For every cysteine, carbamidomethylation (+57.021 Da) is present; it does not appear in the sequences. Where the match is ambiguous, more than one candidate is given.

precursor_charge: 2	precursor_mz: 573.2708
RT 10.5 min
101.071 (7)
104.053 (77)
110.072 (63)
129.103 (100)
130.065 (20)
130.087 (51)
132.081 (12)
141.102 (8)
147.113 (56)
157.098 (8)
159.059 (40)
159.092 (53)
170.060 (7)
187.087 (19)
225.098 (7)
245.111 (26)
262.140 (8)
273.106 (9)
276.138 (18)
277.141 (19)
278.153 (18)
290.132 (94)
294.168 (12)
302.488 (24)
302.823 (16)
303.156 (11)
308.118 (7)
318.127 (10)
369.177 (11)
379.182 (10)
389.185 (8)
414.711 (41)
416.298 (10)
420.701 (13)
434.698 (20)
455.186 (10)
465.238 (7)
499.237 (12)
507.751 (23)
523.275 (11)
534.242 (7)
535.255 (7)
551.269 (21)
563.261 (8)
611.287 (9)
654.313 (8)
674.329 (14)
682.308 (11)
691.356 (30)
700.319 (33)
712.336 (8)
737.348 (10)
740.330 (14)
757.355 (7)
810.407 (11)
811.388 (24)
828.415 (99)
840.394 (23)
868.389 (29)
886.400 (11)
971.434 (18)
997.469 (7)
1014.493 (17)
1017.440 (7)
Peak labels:
| m/z | ion |
|---|---|
| 147.113 | y(1) |
| 278.153 | y(2) |
| 535.255 | y(4) |
| 691.356 | y(5) |
| 828.415 | y(6) |
| 414.711 | y(6)++ |
| 1014.493 | y(7) |
| 507.751 | y(7)++ |
| 318.127 | b(2) |
| 455.186 | b(3) |
| 611.287 | b(4) |
| 740.330 | b(5) |
| 868.389 | b(6) |
| 434.698 | b(6)++ |
| 129.103 | y(1)-H2O |
| 130.087 | y(1)-NH3 |
| 389.185 | y(3)-NH3 |
| 674.329 | y(5)-NH3 |
| 810.407 | y(6)-H2O |
| 811.388 | y(6)-NH3 |
| 997.469 | y(7)-NH3 |
| 499.237 | y(7)-NH3++ |
| 290.132 | a(2) |
| 712.336 | a(5) |
| 840.394 | a(6) |
| 294.168 | int HR |
| 551.269 | int HREQ |
| 101.071 | Q immonium |
| 104.053 | M immonium |
| 110.072 | H immonium |
| 159.092 | W immonium |
Likeliest peptide: MWHREQMK
ID confidence: very strong
PTMs: none
Calculated monoisotopic mass: 1144.5270 Da
Precursor mass error: +0.0 ppm
Backbone bonds with an ion: 7 of 7
Residues the ladder does not order: none

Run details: The sample was sourced from Mus musculus. Enzymatic digestion was performed using trypsin. Ions fragmented via HCD.